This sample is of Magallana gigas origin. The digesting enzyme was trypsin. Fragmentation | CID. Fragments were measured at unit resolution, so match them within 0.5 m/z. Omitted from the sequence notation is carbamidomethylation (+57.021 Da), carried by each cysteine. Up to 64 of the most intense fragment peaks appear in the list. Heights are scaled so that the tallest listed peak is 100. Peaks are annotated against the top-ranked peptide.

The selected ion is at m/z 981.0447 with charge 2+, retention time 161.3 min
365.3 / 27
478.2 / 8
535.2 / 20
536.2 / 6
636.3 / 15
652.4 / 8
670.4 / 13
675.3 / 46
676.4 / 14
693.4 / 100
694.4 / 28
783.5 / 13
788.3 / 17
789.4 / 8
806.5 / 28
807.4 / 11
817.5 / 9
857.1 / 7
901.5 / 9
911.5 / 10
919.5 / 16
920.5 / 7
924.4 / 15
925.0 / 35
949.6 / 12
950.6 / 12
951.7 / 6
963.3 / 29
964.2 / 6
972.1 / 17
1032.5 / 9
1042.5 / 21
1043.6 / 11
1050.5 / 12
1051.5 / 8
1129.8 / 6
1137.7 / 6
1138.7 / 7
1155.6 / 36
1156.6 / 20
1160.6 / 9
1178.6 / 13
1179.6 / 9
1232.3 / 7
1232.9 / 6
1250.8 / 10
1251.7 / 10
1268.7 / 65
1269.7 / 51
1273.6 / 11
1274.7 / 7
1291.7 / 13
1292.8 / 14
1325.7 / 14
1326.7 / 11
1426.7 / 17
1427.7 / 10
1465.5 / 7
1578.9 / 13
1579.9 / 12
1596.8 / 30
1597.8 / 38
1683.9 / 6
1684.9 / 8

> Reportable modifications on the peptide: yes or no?
No, none to report.

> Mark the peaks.
693.4 → y7
1268.7 → b12
1269.7 → b12 isotope
675.3 → y7-18
1155.6 → b11
1596.8 → b16
806.5 → y8
694.4 → y7 isotope
365.3 → y3
1042.5 → b10
535.2 → y5
1156.6 → b11 isotope
788.3 → y8-18
972.1 → prec-18^2
1426.7 → b14
919.5 → y9
636.3 → y6
676.4 → y7-18 isotope
1325.7 → b13
1291.7 → y12
783.5 → b8
1178.6 → y11
670.4 → b7
1578.9 → b16-18
1050.5 → y10
807.4 → y8 isotope
1043.6 → b10 isotope
1326.7 → b13 isotope
1273.6 → y12-18
1251.7 → b12-17
911.5 → b9
1427.7 → b14 isotope
901.5 → y9-18
1179.6 → y11 isotope
1032.5 → y10-18
1160.6 → y11-18
789.4 → y8-18 isotope
478.2 → y4
1051.5 → y10 isotope
1684.9 → b17 isotope
652.4 → b7-18
920.5 → y9 isotope
1138.7 → b11-17
1683.9 → b17
1137.7 → b11-18
536.2 → y5 isotope

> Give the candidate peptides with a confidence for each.
1. DLLASGILQMILGTGISMK (confident, 99%)

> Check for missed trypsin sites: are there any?
Count: 0.

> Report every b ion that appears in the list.
b7, b8, b9, b10, b11, b12, b13, b14, b16 and b17.